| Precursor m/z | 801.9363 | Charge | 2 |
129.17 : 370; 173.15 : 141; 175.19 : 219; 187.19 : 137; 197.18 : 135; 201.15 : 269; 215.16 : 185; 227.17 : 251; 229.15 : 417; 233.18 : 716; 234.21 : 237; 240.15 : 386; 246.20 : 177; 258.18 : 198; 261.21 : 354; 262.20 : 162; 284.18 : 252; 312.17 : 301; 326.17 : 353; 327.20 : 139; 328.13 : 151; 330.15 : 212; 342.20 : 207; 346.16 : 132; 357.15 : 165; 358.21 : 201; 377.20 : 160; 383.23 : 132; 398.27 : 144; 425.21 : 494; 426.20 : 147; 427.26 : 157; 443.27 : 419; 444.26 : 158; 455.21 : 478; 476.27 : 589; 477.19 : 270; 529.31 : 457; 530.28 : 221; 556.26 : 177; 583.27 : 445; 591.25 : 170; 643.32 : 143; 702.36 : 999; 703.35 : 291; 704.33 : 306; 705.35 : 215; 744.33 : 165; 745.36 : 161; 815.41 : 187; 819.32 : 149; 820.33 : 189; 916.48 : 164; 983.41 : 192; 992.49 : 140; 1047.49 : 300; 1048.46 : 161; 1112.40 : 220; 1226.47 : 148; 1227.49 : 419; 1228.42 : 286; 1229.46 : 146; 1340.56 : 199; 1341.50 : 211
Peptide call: IDLTLMTIPEVEKT
ID confidence: 99%
Modifications: none
Precursor mass error: -0.4 ppm
Intensity explained: 31%
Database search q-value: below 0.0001
Protein: DUF2854 domain-containing protein (Tery_3542, Q10YP5)
Protein's organism: Trichodesmium erythraeum
Neutral mass: 1601.858 Da
Stretches of unproven order: I1-D2, P9-E10, E12-T14
Assigned peaks: 201.15 a2, 229.15 b2, 342.20 b3, 377.20 y3, 425.21 b4-H2O, 426.20 b4-H2O 13C, 443.27 b4, 444.26 b4 13C, 476.27 y4, 556.26 b5, 702.36 y6, 703.35 y6 13C, 815.41 y7, 916.48 y8, 1047.49 y9, 1048.46 y9 13C

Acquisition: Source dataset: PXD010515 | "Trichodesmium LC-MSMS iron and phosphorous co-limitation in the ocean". Sample from Trichodesmium erythraeum IMS101. Trichodesmium erythraeum IMS101 was grown under replete, iron-limited, phosphorus-limited and Fe/P co-limited conditions. Cell lines had been selected under 380 or 750 ppm CO2 for about 7 years. The study compares label-free proteomes across nutrient and CO2 treatments with three biological replicates each. Proteins were proteolysed with trypsin. These spectra were measured on Orbitrap Fusion. Fragments were measured at unit resolution, so match them within 0.5 m/z.